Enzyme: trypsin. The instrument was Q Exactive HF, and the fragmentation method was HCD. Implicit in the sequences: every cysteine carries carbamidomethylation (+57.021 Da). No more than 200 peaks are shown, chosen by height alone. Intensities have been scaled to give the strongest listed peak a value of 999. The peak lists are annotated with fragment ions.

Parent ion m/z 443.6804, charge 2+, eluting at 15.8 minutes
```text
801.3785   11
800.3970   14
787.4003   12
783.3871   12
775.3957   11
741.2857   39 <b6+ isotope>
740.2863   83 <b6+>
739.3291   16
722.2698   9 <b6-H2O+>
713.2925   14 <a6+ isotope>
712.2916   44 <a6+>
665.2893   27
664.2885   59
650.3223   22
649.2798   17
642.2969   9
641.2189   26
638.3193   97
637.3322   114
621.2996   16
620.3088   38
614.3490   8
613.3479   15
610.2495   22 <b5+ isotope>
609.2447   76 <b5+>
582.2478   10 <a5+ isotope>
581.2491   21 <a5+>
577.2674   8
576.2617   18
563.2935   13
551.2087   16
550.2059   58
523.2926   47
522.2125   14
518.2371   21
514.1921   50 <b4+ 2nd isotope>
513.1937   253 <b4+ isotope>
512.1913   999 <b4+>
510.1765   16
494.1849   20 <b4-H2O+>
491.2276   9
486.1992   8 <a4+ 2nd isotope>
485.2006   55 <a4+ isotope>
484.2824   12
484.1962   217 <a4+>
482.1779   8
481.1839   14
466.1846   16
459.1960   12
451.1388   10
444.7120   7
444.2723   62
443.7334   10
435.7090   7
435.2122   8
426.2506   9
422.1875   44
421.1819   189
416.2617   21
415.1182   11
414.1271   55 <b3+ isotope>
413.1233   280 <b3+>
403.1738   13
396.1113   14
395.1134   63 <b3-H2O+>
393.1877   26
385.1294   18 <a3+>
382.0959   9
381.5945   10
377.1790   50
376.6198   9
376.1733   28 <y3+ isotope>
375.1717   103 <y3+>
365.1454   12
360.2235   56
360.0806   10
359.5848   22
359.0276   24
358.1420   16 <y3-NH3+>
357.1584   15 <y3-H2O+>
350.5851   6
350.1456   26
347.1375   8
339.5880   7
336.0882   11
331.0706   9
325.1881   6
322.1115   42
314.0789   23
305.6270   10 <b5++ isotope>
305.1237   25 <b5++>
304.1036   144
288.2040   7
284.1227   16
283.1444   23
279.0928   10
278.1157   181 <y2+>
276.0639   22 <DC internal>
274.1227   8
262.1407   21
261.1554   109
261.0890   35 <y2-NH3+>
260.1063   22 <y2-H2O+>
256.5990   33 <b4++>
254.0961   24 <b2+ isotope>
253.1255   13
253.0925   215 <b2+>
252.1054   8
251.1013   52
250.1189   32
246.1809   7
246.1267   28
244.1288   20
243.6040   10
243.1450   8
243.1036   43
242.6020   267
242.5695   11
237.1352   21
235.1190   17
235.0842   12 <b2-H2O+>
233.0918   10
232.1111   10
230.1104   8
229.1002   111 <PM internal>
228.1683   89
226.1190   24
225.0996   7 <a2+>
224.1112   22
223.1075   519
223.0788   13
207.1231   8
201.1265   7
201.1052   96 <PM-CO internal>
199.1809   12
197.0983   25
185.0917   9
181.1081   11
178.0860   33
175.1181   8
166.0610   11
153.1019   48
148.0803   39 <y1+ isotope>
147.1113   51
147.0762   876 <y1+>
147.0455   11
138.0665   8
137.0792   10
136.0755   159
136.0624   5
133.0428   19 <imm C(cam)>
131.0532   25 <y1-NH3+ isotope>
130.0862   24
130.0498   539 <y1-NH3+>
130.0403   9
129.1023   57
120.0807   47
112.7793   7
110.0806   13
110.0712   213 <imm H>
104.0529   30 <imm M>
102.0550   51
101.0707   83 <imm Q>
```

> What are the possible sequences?
HDCVPMQ [99%]
Further peaks fit a co-eluting peptide: SYNYVNK/2 at m/z 444.22, with y1+ at 147.1113 | b2+ at 251.1013 | y2+ at 261.1554 | y3+ at 360.2235 | b3+ at 365.1454 | y5+ at 637.3322 | y6+ at 800.3970